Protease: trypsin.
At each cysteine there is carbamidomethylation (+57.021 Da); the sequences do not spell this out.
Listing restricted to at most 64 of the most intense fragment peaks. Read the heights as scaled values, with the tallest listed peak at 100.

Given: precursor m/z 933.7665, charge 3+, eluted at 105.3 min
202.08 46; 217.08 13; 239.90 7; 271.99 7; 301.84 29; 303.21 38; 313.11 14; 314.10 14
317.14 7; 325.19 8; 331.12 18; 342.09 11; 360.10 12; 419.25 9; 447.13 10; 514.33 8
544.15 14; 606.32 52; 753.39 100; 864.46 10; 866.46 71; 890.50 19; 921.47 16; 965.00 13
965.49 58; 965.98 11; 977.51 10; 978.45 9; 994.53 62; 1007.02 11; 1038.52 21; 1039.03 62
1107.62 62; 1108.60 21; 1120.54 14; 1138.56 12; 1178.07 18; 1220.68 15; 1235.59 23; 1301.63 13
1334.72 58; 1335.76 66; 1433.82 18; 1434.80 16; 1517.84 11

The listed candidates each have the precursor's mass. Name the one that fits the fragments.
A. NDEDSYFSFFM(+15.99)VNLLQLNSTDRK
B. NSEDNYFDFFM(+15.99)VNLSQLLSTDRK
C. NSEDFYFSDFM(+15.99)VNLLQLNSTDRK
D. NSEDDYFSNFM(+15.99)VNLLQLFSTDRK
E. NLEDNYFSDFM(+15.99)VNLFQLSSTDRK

Pick D, NSEDDYFSNFM(+15.99)VNLLQLFSTDRK. Counting the matched b and y ions gives 5 for A, 6 for B, 3 for C, 14 for D and 2 for E.

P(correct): 0.99
Identified fragments: y_6 (753.39); y_7 (866.46); y_8 (994.53); y_9 (1107.62); y_11 (1334.72); y_5 (606.32); y_2 (303.21); y_17++ (1038.52); y_12 (1433.82); b_3 (331.12); y_15++ (921.47); y_10 (1220.68); b_3-NH3 (314.10); b_3-H2O (313.11); b_5-NH3 (544.15); y_16++ (965.00); internal SE (217.08); internal EDD (360.10); internal EDD-H2O (342.09); y_8-NH3 (977.51); y_14++ (864.46); internal SEDD (447.13)